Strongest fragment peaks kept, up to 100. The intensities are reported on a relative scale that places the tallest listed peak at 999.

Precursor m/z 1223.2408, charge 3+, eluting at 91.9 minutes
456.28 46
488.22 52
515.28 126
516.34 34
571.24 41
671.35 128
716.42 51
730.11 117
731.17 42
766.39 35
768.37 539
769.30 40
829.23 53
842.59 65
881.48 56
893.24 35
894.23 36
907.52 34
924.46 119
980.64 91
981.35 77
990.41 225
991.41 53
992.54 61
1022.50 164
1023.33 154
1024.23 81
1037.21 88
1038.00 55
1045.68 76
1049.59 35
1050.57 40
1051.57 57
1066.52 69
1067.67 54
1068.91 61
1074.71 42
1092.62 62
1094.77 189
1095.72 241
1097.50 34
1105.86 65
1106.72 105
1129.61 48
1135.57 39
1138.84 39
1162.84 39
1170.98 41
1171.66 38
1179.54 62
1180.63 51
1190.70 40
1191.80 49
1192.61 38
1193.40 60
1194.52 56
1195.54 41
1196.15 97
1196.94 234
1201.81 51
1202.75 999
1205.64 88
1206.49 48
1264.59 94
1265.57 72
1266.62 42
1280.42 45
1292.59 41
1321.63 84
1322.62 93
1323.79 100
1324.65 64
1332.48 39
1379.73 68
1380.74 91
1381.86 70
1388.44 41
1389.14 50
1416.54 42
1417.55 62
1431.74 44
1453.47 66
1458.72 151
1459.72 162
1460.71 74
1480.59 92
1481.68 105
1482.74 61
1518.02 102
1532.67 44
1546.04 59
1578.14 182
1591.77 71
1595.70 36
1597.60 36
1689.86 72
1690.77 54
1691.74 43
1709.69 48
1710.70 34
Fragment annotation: y4 (488.22) | b3 (515.28) | b3 isotope (516.34) | b12++ (730.11) | b7 (907.52) | b16++ (980.64) | y8 (990.41) | y8 isotope (991.41) | b8 (1022.50) | b17++ (1037.21) | b18++ (1094.77) | b9 (1135.57) | y20++ (1202.75) | b10 (1264.59) | b10 isotope (1265.57) | b11 (1321.63) | y22++ (1323.79) | b12 (1458.72) | b12 isotope (1459.72) | y12 (1480.59) | y12 isotope (1481.68) | y13 (1595.70)
Interpretation: (tmt)-GLDGATYDLEGHPQYLLDSNSW(ox)IEEMPSER (55%); else (tmt)-GLDGATYDLEGHPQYLLDSNSWIEEM(ox)PSER (45%)
Positional isomers that this scan does not fully resolve.
Observed mass: 3666.701 Da

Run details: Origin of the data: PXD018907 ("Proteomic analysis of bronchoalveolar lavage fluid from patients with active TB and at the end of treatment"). Sample organism: Homo sapiens. Conditions of this sample: material: bronchoalveolar lavage fluid supernatant; mixed groups: active TB pretreatment and end of treatment in one TMT set; extract: albumin and IgG depleted, C18 StageTip fractionated peptides; fraction: fraction 3. The digest was prepared with trypsin. The instrument in this experiment was Orbitrap Fusion Lumos; ions were fragmented by CID. Fragment tolerance: 0.5 m/z.